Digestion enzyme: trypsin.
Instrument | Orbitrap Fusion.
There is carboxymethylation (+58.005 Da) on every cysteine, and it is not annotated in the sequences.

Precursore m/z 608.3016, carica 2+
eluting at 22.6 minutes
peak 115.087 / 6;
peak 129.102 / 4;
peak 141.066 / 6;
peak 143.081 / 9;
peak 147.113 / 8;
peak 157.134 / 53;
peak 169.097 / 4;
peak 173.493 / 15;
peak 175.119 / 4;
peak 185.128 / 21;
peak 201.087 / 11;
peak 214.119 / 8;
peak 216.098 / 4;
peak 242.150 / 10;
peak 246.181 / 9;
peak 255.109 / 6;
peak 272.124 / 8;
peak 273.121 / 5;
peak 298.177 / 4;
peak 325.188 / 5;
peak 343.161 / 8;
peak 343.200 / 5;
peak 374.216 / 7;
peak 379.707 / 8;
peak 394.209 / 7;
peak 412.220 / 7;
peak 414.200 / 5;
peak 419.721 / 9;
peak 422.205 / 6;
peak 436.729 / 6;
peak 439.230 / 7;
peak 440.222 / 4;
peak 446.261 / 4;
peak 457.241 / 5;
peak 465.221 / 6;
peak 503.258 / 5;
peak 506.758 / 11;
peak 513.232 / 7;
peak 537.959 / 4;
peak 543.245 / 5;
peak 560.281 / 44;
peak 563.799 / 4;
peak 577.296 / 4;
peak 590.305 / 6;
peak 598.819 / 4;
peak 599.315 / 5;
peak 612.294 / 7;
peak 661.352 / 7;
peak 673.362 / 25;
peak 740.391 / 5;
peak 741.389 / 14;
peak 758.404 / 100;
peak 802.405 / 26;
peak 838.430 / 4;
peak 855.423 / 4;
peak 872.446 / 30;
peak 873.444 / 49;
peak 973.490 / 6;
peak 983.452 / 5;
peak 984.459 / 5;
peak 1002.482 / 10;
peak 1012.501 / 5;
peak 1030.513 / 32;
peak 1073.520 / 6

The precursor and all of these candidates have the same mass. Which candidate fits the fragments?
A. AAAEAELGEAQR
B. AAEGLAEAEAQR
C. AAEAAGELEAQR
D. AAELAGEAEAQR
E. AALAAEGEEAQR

Select A (AAAEAELGEAQR).

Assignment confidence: 99%
Peak assignments:
115.09,a2
143.08,b2
175.12,y1
214.12,b3
272.12,AAE internal
343.16,b4
374.22,y3
414.20,b5
503.26,y4
543.25,b6
560.28,y5
673.36,y6
802.41,y7
855.42,y8-H2O
873.44,y8
1002.48,y9
1073.52,y10
Probable co-eluting peptide: ALGTNPTNAEVK (2+), giving y1 147.11, b2 185.13, b3 242.15, y2 246.18, b4 343.20, y4 446.26, b5 457.24, y6 661.35, y7 758.40, y8 872.45, y9 973.49, y10 1030.51